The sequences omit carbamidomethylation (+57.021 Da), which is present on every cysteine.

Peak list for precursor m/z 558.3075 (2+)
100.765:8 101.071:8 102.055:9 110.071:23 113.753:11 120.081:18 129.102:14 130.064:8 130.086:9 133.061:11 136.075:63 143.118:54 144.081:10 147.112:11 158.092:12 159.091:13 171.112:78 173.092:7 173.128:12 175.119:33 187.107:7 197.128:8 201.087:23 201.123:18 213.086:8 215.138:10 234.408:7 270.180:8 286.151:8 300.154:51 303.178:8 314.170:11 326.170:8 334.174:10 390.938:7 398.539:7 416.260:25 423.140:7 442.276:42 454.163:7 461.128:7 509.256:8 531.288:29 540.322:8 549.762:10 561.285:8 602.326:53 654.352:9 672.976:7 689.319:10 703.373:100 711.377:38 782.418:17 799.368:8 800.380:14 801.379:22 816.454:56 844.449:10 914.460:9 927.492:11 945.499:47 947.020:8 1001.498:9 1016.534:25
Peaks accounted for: y1 +R at 175.12 | y2 +Q at 303.18 | y3 +L at 416.26 | y4 +D at 531.29 | y5 +A at 602.33 | y6 +T at 703.37 | y7 +L at 816.45 | y8 +E at 945.50 | y9 +A at 1016.53 | b2 +VA at 171.11 | b3 +E at 300.15 | y1-NH3 at 158.09 | y2-NH3 at 286.15 | y8-H2O at 927.49 | a2 at 143.12 | internal-TA at 173.09 | internal-LT-H2O at 197.13 | internal-AE at 201.09 | internal-LT at 215.14 | internal-AEL at 314.17 | imm. Q at 101.07 | imm. E at 102.06
Candidate: VAELTADLQR, 99%
Modified residues: none | Monoisotopic mass: 1114.5982 Da | Mass error: +2.0 ppm | Matched intensity: 55% | Bond coverage: 9 of 9 | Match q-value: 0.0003 | From protein: Protein GrpE (grpE, P9WMT5) | Position in protein: 55-64 | Order taken from the database: none

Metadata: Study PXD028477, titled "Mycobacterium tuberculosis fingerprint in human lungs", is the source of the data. The study's record names Homo sapiens and Mycobacterium tuberculosis H37Rv. Conditions of this sample: material: exhaled breath condensate; extract: total protein, trypsin digest. Digestion enzyme: trypsin. MS/MS acquired on Q Exactive HF-X.